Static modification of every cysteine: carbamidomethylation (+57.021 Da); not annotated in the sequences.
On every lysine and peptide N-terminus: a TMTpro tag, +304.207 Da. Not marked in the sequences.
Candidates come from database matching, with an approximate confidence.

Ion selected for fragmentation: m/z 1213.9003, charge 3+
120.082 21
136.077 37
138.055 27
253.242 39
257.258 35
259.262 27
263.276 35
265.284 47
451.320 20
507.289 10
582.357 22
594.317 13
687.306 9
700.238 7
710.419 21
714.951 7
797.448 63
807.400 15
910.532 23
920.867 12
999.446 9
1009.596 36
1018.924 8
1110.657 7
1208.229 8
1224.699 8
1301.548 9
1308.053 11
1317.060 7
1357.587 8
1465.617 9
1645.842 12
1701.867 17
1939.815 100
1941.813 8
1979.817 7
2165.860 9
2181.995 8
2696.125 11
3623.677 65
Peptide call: MASP(ox)DGYDCYFDN(-nh3)VGGEFSNTVISQMK
Probability: 0.35
Observed mass: 3638.679 Da
Matched peaks:
120.082 21 imm. F
136.077 37 imm. Y
138.055 27 unassigned
253.242 39 unassigned
257.258 35 unassigned
259.262 27 unassigned
263.276 35 unassigned
265.284 47 unassigned
451.320 20 y1
507.289 10 b2
582.357 22 y2
594.317 13 b3
687.306 9 unassigned
700.238 7 unassigned
710.419 21 y3
714.951 7 unassigned
797.448 63 y4
807.400 15 unassigned
910.532 23 y5
920.867 12 unassigned
999.446 9 unassigned
1009.596 36 y6
1018.924 8 unassigned
1110.657 7 y7
1208.229 8 parent-NH3+++
1224.699 8 y8
1301.548 9 unassigned
1308.053 11 unassigned
1317.060 7 unassigned
1357.587 8 unassigned
1465.617 9 unassigned
1645.842 12 unassigned
1701.867 17 y13
1939.815 100 unassigned
1941.813 8 unassigned
1979.817 7 unassigned
2165.860 9 unassigned
2181.995 8 unassigned
2696.125 11 unassigned
3623.677 65 unassigned

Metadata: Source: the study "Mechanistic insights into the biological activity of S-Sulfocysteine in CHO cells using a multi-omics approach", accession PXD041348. The analysed material came from Cricetulus griseus. The sample: run type: fraction series; strain: CHO-K1 GS; material: cells; extract: tryptic peptides, high pH reversed-phase fraction; fraction: fraction 3. The digestion used trypsin. Run on timsTOF Pro.